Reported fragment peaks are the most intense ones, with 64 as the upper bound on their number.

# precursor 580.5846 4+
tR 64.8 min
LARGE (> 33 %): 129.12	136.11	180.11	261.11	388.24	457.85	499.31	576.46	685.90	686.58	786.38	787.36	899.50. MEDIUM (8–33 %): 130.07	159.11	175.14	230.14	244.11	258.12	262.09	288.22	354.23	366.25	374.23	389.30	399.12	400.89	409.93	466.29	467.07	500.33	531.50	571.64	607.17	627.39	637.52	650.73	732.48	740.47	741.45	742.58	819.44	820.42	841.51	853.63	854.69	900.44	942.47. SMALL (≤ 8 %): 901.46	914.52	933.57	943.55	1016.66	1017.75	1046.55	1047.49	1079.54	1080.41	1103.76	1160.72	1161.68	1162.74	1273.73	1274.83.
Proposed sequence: QELLQHSLPLGSYLLKPVQR (99%)
Cleavages seen: 15 of 19 | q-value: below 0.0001 | Protein match: Pleckstrin homology domain-containing family G member 3 (Plekhg3, Q4VAC9) | Precursor neutral mass: 2318.309 Da | Stretches of unproven order: Q1-E2, L4-Q5, P17-Q19
Fragment ions:
175.14 → y1 +R
499.31 → y4 +PVQ
627.39 → y5 +K
740.47 → y6 +L
853.63 → y7 +L
1016.66 → y8 +Y
1103.76 → y9 +S
1160.72 → y10 +G
1273.73 → y11 +L
637.52 → y11^2
685.90 → y12^2 +P
457.85 → y12^3
742.58 → y13^2 +L
786.38 → y14^2 +S
854.69 → y15^2 +H
650.73 → y17^3 +LQ
258.12 → b2 +QE
1046.55 → b9
354.23 → b3-NH3
466.29 → b4-H2O
732.48 → b6-NH3
819.44 → b7-NH3
230.14 → a2
576.46 → p-H2O^4
136.11 → imm. Y
500.33 → y4+i
741.45 → y6+i
1017.75 → y8+i
1161.68 → y10+i

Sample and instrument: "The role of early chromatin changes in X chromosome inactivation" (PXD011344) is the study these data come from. Species: Mus musculus. Sample conditions: strain: TX1072 female embryonic stem cell line or derived clone; material: embryonic stem cell nuclear extract; extract: anti-FLAG immunoprecipitation, on-bead digest. The sample was digested using trypsin. Peptides were fragmented with HCD and the spectra were recorded on Orbitrap Fusion. Fragments were measured at unit resolution, so match them within 0.5 m/z.